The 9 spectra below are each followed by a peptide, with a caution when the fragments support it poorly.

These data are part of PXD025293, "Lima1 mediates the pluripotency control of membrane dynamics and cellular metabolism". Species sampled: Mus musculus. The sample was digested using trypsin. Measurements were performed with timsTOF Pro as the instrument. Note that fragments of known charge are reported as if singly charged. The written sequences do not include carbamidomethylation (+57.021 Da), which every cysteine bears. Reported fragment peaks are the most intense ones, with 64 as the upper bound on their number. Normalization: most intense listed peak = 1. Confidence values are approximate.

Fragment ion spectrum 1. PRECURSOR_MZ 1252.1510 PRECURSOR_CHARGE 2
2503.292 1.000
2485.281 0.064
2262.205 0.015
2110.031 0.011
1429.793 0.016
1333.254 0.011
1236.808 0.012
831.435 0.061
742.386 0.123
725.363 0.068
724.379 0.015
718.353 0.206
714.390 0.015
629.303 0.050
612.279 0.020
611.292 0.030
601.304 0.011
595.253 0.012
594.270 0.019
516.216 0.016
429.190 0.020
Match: QNWSLLPTQAIYASVLPGELM(ox)R
Confidence: probable
Calculated monoisotopic mass: 2502.2941 Da | Mass error: -2.6 ppm | Explained intensity: 91% | Protein: Replication factor C subunit 1 (Rfc1, P35601) | Protein positions: 913-934 | Organism: Mus musculus | Precursor neutral mass: 2502.287 Da | Order not shown by the fragments: Q1-W3, P7-V15, P17-R22
Peak identities:
429.190: b3
516.216: b4
601.304: a5
611.292: b5-H2O
612.279: b5-NH3
629.303: b5
714.390: a6
718.353: y6
724.379: b6-H2O
725.363: b6-NH3
742.386: b6
831.435: y7
2503.292: p

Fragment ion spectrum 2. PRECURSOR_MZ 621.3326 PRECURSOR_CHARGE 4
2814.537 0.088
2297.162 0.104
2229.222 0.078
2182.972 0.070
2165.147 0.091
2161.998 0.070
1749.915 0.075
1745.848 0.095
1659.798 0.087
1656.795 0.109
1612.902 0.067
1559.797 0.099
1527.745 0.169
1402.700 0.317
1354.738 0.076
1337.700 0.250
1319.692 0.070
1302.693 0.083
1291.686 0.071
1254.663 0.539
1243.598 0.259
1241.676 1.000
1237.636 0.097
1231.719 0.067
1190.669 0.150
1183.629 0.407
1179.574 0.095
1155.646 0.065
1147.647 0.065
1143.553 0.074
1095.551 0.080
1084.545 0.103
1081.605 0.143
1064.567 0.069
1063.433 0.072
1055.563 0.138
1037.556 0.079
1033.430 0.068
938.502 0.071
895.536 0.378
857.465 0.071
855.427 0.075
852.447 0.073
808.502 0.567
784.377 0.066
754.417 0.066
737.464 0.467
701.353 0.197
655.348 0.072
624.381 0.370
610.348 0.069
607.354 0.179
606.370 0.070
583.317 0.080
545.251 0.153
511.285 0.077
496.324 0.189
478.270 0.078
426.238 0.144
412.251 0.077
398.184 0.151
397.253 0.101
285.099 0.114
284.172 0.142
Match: M(ox)HIFKPVSVQAM(ox)WSALQVLHK
Confidence: secure
Calculated monoisotopic mass: 2481.3025 Da | Mass error: -0.5 ppm | Explained intensity: 57% | Protein: Protein phosphatase Slingshot homolog 1 (Ssh1, Q76I79) | Protein positions: 167-187 | Organism: Mus musculus | Precursor neutral mass: 2481.301 Da | Order not shown by the fragments: M1-H2, K5-V9, H20-K21
Peak identities:
284.172: y2
285.099: b2
397.253: y3
398.184: b3
412.251: internal-KPVS
426.238: b7-H2O++
496.324: y4
511.285: internal-PVSVQ
545.251: b4
583.317: b10-H2O++
607.354: y5-NH3
624.381: y5
701.353: b12++
737.464: y6
808.502: y7
852.447: b7-NH3
895.536: y8
938.502: b8-H2O
1037.556: b9-H2O
1055.563: b9
1081.605: y9
1183.629: b10
1190.669: b11-CH4SO
1237.636: b11-NH3
1254.663: b11
1337.700: b12-CH4SO
1656.795: b14-H2O
1745.848: b15

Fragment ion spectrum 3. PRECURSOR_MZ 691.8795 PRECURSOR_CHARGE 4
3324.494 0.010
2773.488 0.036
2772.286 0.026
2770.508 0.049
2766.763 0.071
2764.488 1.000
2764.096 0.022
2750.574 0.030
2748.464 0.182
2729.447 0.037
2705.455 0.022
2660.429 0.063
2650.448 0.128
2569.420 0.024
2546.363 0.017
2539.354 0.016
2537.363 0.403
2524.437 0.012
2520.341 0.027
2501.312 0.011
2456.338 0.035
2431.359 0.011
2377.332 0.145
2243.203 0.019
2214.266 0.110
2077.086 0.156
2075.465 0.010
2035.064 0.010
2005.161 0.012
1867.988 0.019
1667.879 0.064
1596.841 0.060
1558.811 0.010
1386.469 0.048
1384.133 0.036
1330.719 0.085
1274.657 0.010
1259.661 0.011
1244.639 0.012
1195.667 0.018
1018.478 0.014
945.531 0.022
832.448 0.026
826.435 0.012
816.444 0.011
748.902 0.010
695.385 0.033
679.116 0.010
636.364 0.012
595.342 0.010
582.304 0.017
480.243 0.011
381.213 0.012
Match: NLCYHAQTRHWVIRSLLSILQR
Confidence: uncertain
Precursor neutral mass: 2763.489 Da
Peak identities:
480.243: internal-RHW
2214.266: y18
2377.332: y19
2520.341: y20-NH3
2537.363: y20
2650.448: y21
2764.488: p

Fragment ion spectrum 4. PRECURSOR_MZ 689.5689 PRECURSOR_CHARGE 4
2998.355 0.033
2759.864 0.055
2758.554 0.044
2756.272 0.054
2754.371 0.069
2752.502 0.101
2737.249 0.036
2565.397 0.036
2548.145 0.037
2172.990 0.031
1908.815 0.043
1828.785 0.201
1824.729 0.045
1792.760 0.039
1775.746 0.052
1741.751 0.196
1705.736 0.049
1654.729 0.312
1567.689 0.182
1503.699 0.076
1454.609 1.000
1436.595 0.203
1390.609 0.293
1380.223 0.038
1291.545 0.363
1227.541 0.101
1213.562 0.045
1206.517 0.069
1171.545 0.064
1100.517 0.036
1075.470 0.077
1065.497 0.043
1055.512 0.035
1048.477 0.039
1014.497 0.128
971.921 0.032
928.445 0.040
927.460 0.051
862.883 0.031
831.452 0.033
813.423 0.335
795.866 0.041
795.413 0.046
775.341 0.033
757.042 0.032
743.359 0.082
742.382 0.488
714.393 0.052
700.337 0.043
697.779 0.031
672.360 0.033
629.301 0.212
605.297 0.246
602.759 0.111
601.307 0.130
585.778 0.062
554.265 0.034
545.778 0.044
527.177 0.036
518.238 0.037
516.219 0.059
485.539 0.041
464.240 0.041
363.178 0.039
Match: GTHYGLLANSSSIYSEM(ox)WHTQSNR
Confidence: secure
Calculated monoisotopic mass: 2754.2456 Da | Mass error: +0.3 ppm | Explained intensity: 76% | Protein: Iron-sulfur clusters transporter ABCB7, mitochondrial (Abcb7, Q61102) | Protein positions: 688-711 | Organism: Mus musculus | Precursor neutral mass: 2754.246 Da | Order not shown by the fragments: G1-G5, M17-H19, T20-R24
Peak identities:
464.240: b9++
485.539: y11+++
516.219: b5
527.177: internal-YSEM(ox)
585.778: b12-H2O++
601.307: a6
602.759: y9++
605.297: y5
629.301: b6
714.393: a7
742.382: b7
775.341: y12-H2O++
795.413: b8-H2O
813.423: b8
927.460: b9
971.921: y16++
1014.497: b10
1075.470: y8
1227.541: y10-CH4SO
1291.545: y10
1390.609: y11-CH4SO
1436.595: y11-H2O
1454.609: y11
1503.699: y12-CH4SO
1567.689: y12
1654.729: y13
1741.751: y14
1828.785: y15

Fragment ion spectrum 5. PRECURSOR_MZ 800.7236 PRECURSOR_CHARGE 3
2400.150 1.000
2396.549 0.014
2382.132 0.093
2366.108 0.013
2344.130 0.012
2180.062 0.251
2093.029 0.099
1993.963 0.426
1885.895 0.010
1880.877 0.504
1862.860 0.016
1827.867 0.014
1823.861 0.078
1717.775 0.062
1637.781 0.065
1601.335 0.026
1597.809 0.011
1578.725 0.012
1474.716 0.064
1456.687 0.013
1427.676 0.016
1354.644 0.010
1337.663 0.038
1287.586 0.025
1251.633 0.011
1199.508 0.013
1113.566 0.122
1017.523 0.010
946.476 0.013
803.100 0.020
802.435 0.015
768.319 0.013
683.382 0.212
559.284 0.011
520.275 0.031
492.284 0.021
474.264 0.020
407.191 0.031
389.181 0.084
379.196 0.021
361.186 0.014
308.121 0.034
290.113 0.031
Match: GYSVIGWYHSHPAFDPNPSLR
Confidence: secure
Calculated monoisotopic mass: 2399.1447 Da | Mass error: +1.8 ppm | Explained intensity: 90% | Protein: Deubiquitinase MYSM1 (Mysm1, Q69Z66) | Protein positions: 639-659 | Organism: Mus musculus | Precursor neutral mass: 2399.149 Da | Order not shown by the fragments: G1-Y2, S10-H11, P12-D15, P16-R21
Peak identities:
290.113: b3-H2O
308.121: b3
379.196: a4
389.181: b4-H2O
407.191: b4
492.284: a5
520.275: b5
559.284: b6-H2O
683.382: y6
1113.566: y10
1287.586: b11
1337.663: y12
1474.716: y13
1637.781: y14
1717.775: b15
1823.861: y15
1862.860: y16-H2O
1880.877: y16
1993.963: y17
2093.029: y18
2180.062: y19
2400.150: p

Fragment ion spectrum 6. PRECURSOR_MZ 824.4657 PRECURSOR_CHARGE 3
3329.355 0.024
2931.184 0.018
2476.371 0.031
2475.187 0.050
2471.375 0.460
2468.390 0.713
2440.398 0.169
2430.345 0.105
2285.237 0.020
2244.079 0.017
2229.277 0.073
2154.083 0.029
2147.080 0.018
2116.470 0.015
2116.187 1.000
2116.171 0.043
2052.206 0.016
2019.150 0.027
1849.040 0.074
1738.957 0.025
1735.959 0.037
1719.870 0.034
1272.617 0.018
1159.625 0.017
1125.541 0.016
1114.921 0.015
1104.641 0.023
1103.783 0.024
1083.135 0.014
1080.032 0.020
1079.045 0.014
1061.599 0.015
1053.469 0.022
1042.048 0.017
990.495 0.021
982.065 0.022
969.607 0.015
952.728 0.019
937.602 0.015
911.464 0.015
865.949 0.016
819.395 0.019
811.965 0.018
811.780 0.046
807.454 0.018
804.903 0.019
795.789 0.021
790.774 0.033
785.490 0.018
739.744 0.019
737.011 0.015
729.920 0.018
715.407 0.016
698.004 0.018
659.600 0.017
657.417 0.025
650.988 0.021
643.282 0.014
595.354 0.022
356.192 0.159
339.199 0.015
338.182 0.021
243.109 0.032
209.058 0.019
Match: NQLPGILGGVGPM(ox)HSLVQLVQGLK
Confidence: probable
Calculated monoisotopic mass: 2470.3730 Da | Mass error: +0.9 ppm | Explained intensity: 48% | Protein: Autophagy-related protein 2 homolog B (Atg2b, Q80XK6) | Protein positions: 1879-1902 | Organism: Mus musculus | Precursor neutral mass: 2470.375 Da | Order not shown by the fragments: N1-Q2, G5-I6, G8-V17, Q18-K24
Peak identities:
243.109: b2
338.182: b3-H2O
356.192: b3
785.490: y7
1735.959: y17
1849.040: y18
2019.150: y20
2052.206: y21-CH4SO
2116.187: y21
2229.277: y22
2471.375: p

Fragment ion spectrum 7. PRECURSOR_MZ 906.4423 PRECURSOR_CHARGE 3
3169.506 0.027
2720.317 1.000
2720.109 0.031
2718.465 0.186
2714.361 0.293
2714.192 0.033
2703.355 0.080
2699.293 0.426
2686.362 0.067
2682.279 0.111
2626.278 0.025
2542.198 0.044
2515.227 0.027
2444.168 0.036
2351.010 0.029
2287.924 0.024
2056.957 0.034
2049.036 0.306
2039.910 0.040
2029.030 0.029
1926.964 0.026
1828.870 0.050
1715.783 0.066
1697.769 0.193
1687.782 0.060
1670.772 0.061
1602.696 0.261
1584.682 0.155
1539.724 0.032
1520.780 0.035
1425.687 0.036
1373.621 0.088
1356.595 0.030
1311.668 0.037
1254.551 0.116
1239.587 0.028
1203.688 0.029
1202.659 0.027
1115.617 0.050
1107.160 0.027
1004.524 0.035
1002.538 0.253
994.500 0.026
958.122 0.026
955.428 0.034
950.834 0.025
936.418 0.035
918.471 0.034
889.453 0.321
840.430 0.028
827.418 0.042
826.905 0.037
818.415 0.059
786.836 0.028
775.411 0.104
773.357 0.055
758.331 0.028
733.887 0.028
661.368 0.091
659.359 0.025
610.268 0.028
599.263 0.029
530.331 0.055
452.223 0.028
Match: SHQVSFSYFNGFNSLLNNMELIR
Confidence: secure
Calculated monoisotopic mass: 2716.3068 Da | Mass error: -0.6 ppm | Explained intensity: 37% | Protein: Electrogenic aspartate/glutamate antiporter SLC25A13, mitochondrial (Slc25a13, Q9QXX4) | Protein positions: 212-234 | Organism: Mus musculus | Precursor neutral mass: 2716.305 Da | Order not shown by the fragments: S1-V4, S5-S7, F9-N10, F12-N13, E20-R23
Peak identities:
452.223: b4
530.331: y4
599.263: b10++
661.368: y5
758.331: b13++
773.357: b7
775.411: y6
889.453: y7
936.418: b8
1002.538: y8
1115.617: y9
1202.659: y10
1254.551: b11
1520.780: y13
1584.682: b14-H2O
1602.696: b14
1687.782: a15
1697.769: b15-H2O
1715.783: b15
1828.870: b16
1926.964: y16-H2O
2039.910: b18-NH3
2056.957: b18

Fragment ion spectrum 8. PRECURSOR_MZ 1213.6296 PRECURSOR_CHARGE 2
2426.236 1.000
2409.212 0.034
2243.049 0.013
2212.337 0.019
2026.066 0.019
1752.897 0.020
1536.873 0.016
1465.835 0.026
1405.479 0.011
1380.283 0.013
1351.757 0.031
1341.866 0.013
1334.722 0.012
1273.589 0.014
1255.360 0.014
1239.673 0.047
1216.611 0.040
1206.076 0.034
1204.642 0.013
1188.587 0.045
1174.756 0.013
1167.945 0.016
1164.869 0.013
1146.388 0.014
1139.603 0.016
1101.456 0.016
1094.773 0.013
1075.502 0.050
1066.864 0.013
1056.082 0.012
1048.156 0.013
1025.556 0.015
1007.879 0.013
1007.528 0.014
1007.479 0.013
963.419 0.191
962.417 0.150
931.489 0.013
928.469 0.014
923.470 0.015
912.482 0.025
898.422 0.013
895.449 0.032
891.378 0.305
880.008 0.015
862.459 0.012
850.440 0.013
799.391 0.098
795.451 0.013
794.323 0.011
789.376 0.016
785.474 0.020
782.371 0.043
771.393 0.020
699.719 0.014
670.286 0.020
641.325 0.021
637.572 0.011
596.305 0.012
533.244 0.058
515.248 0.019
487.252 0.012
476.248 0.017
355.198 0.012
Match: ADTNLGNILLNVLIAPNM(ox)PCTR
Confidence: secure
Calculated monoisotopic mass: 2425.2458 Da | Mass error: -0.5 ppm | Explained intensity: 67% | Protein: Nuclear pore complex protein Nup50 (Nup50, Q9JIH2) | Protein positions: 395-416 | Organism: Mus musculus | Precursor neutral mass: 2425.245 Da | Order not shown by the fragments: A1-L5, G6-I8, N17-M18, P19-R22
Peak identities:
487.252: a5
515.248: b5
533.244: y4
782.371: b8-NH3
794.323: y6
799.391: b8
862.459: y15-NH3++
891.378: y7
895.449: b9-NH3
898.422: y8-CH4SO
912.482: b9
962.417: y8
1025.556: b10
1075.502: y9
1139.603: b11
1188.587: y10
1334.722: b13-NH3
1351.757: b13
2426.236: p

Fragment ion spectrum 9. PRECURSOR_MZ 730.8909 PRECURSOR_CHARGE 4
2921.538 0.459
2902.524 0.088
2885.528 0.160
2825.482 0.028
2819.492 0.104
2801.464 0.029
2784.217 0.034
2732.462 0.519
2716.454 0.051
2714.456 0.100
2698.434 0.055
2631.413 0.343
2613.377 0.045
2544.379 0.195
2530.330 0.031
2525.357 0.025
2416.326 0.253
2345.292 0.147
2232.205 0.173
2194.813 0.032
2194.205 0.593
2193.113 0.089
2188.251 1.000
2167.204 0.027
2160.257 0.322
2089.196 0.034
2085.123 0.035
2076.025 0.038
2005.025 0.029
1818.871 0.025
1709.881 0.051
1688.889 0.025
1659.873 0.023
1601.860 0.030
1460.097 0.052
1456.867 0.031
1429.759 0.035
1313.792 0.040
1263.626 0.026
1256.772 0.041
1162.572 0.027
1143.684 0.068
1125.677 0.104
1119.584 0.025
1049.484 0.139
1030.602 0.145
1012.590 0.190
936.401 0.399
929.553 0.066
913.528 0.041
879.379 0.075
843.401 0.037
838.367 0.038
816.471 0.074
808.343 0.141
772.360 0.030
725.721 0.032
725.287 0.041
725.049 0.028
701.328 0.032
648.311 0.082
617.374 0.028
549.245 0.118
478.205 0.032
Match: TSTSQAIFRLQSGICHLFRETLINK
Confidence: probable
Calculated monoisotopic mass: 2919.5389 Da | Mass error: -1.5 ppm | Explained intensity: 26% | Protein: Aspartate--tRNA ligase, cytoplasmic (Dars1, Q922B2) | Protein positions: 189-213 | Organism: Mus musculus | Precursor neutral mass: 2919.534 Da | Order not shown by the fragments: R9-K25
Peak identities:
2085.123: y17
2232.205: y18
2345.292: y19
2416.326: y20
2544.379: y21
2631.413: y22
2714.456: y23-H2O
2732.462: y23
2801.464: y24-H2O
2819.492: y24